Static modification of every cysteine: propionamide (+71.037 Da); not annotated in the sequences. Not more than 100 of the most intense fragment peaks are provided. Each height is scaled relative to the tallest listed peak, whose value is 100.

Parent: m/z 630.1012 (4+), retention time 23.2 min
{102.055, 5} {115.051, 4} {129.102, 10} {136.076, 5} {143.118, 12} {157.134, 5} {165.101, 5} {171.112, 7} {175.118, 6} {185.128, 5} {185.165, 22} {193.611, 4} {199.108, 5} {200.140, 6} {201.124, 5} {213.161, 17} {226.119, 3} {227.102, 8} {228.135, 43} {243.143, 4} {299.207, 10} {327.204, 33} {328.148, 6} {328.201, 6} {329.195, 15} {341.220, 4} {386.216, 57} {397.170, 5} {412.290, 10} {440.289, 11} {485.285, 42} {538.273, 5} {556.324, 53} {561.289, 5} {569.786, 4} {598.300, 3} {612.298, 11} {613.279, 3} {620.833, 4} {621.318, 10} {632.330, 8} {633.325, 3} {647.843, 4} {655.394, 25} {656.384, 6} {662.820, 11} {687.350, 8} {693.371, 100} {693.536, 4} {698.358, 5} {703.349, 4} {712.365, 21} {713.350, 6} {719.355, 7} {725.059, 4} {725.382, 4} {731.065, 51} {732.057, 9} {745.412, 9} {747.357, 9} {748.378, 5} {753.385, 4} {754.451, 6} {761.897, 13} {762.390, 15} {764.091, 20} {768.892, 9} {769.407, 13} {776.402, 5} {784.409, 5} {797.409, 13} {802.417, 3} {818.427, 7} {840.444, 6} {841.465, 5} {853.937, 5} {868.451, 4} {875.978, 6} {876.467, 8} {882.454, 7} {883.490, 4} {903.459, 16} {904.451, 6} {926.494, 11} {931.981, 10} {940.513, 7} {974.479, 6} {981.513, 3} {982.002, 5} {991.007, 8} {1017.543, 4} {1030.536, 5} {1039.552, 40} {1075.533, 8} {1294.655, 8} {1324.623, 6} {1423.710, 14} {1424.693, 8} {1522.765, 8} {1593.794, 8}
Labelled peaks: 175.118 is y1; 329.195 is y3; 165.101 is y3++; 386.216 is y4; 193.611 is y4++; 485.285 is y5; 243.143 is y5++; 556.324 is y6; 655.394 is y7; 328.201 is y7++; 754.451 is y8; 883.490 is y9; 940.513 is y10; 1294.655 is y13; 647.843 is y13++; 776.402 is y15++; 840.444 is y16++; 875.978 is y17++; 926.494 is y18++; 991.007 is y19++; 1039.552 is y20++; 693.371 is y20+++; 731.065 is y21+++; 764.091 is y22+++; 115.051 is b2; 228.135 is b3; 327.204 is b4; 440.289 is b5; 882.454 is b17++; 931.981 is b18++; 981.513 is b19++; 982.002 is y19-H2O++; 1030.536 is y20-H2O++; 200.140 is a3; 299.207 is a4; 412.290 is a5; 143.118 is internal-GI-CO; 171.112 is internal-GI; 185.165 is internal-IV-CO; 199.108 is internal-PE-CO; 213.161 is internal-IV; 226.119 is internal-PQ; 227.102 is internal-PE; 102.055 is immonium E
Proposed sequence: GGIVLPETAKEKPQEGEVVAVGPGR
Confidence: 0.99
Modified residues: none | Chemical formula: C110H185N31O36 | Precursor mass error: +6.3 ppm | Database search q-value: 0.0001 | From protein: Co-chaperonin GroES (groES, A0A1M6E6F8) | Location: 23-47 | Neutral mass: 2516.376 Da

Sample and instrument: Taxonomy: Desulfofundulus sp. TPOSR. Sample conditions: strain: TPOSR (DSM 110707); genome: GCF_011393055.1; material: cells; treatment: lactate (20 mM) as electron donor; time: mid-exponential phase. Proteins were cut into peptides with trypsin. Instrument and fragmentation method: Orbitrap Exploris 480, HCD.